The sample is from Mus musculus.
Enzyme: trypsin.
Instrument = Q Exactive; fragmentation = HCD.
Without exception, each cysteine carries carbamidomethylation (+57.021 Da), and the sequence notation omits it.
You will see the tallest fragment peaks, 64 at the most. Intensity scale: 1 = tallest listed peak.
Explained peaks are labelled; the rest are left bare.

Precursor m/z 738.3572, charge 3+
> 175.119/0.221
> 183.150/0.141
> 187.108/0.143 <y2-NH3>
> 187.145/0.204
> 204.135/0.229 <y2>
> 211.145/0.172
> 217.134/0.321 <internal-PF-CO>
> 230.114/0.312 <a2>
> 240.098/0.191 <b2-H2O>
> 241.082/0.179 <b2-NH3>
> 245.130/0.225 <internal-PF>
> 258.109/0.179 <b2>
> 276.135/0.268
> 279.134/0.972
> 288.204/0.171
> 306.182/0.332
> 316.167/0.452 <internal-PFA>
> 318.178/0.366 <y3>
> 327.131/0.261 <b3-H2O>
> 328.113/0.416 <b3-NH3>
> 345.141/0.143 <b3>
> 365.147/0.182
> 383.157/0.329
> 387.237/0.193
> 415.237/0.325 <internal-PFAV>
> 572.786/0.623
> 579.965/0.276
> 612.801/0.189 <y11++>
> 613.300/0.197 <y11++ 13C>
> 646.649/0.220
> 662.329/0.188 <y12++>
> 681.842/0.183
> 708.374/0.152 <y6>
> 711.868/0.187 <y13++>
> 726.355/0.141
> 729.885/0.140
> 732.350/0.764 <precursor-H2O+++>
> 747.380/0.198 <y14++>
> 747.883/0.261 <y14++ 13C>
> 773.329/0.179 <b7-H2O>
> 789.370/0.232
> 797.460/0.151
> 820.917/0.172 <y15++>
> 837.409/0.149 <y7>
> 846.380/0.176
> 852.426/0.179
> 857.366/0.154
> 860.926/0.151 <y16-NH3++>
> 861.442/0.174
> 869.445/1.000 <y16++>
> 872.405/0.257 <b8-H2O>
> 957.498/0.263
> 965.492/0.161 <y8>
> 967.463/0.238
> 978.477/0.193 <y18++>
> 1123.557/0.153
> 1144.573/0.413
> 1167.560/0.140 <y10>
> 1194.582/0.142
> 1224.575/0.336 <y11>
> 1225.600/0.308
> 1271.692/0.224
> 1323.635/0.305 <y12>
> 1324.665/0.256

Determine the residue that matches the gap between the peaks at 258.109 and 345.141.
The gap comes to 87.032. The residue that fits is serine (S), residue mass 87.032.

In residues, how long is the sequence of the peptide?
Residues: 20.

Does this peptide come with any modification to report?
Modifications to report: none.

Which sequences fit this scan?
QESMPFAVVGSDKEYQVNGK (almost certain, 99%)

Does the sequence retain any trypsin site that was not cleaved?
1, C-terminal to K13.

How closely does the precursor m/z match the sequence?
Compared with the calculated m/z (738.3563), the error amounts to +1.2 ppm.